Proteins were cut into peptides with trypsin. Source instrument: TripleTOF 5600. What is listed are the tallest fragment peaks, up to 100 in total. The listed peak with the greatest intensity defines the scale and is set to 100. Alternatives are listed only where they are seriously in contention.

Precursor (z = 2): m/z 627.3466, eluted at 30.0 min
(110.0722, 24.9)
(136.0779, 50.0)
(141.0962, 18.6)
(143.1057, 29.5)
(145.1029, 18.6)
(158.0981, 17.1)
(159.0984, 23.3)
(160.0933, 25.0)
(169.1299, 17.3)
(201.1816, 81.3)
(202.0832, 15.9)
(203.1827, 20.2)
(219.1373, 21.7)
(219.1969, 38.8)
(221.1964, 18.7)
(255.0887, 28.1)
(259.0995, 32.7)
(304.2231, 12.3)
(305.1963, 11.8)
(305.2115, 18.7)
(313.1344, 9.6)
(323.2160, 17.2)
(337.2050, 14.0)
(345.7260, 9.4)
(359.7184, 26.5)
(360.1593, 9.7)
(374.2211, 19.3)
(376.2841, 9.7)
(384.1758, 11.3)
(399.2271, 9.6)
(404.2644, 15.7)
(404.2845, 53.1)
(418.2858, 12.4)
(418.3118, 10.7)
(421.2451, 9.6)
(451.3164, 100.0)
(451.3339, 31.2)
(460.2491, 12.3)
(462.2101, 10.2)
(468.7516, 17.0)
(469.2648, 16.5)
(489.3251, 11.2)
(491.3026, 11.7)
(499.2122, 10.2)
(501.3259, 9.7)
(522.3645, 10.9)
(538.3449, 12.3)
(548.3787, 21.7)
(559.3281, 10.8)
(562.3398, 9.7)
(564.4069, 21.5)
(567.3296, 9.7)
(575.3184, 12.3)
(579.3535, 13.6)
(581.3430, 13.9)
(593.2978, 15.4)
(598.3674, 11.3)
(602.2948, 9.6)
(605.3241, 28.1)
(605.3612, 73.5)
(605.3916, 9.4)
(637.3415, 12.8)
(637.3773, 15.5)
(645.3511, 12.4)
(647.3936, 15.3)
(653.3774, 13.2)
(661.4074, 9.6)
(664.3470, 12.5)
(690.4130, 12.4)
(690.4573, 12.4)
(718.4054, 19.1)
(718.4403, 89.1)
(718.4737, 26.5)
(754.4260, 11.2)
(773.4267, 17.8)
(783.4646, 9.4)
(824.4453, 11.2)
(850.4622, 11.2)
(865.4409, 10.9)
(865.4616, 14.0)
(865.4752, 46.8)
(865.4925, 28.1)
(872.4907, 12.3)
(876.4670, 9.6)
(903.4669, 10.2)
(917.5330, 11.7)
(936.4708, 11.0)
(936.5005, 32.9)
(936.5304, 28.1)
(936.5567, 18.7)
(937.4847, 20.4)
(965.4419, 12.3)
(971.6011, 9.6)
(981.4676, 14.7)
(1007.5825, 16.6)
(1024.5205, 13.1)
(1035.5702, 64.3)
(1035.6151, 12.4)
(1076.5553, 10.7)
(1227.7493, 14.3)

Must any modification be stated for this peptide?
The answer is yes: an iTRAQ 8-plex tag on the N-terminus and oxidation on M5.

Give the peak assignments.
219.1373 y2
404.2845 b1
605.3612 b3
718.4403 b4
865.4752 b5
936.5005 b6
1035.5702 b7
376.2841 a1
1007.5825 a7
305.2115 whole tag

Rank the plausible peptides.
[+304.2054]-VSNIM[+15.9949]AVLS
ID confidence: 0.99